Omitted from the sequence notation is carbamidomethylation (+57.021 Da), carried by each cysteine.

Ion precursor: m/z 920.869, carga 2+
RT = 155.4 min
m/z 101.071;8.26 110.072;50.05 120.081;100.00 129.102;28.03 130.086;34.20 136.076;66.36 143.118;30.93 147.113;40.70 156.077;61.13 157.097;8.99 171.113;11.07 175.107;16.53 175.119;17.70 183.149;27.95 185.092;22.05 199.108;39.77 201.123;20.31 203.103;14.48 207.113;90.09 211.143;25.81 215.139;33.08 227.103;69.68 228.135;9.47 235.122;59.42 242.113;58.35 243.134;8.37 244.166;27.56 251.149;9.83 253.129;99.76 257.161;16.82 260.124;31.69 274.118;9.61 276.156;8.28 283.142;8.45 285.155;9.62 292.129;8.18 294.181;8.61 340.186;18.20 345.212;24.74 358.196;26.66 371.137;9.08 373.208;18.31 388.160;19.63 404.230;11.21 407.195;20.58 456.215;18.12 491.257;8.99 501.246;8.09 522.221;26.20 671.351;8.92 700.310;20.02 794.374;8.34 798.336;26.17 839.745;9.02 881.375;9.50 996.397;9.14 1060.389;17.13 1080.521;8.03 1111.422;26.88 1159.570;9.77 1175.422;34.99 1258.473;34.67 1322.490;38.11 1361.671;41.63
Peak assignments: imm. F at 120.08; y1-H2O at 129.10; y1-NH3 at 130.09; y1 at 147.11; a2 at 207.11; int GGL at 228.14; b3-H2O at 274.12; y2 at 276.16; int GGGL at 285.16; b3 at 292.13; b5-H2O at 388.16; y3 at 407.20; b6-H2O at 501.25; y4 at 522.22; y6 at 798.34; y7-CH4SO at 881.38; y8-CH4SO at 996.40; y8 at 1060.39; y9-CH4SO at 1111.42; y9 at 1175.42; y10 at 1322.49
Ranking: {"SFGGGLFDDM[Oxidation]FEDMEK": "near certain"}
Mods: oxidation on M10
Calculated mass: 1839.7332 Da
Backbone bonds with an ion: 9 of 15
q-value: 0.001
Taxon: Homo sapiens
Measured neutral mass: 1839.723 Da
Peptide ends: one end was not made by the enzyme
Order not fixed by the main ion series: S1-G3, G4-L6, D9-M10, F11-E12

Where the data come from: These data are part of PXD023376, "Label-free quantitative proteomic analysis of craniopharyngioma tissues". The sample material stems from Homo sapiens. Sample details: material: tumor tissue; clinical group: adamantinomatous craniopharyngioma. Cleavage enzyme: trypsin. Acquisition details: instrument Q Exactive Plus, fragmentation HCD.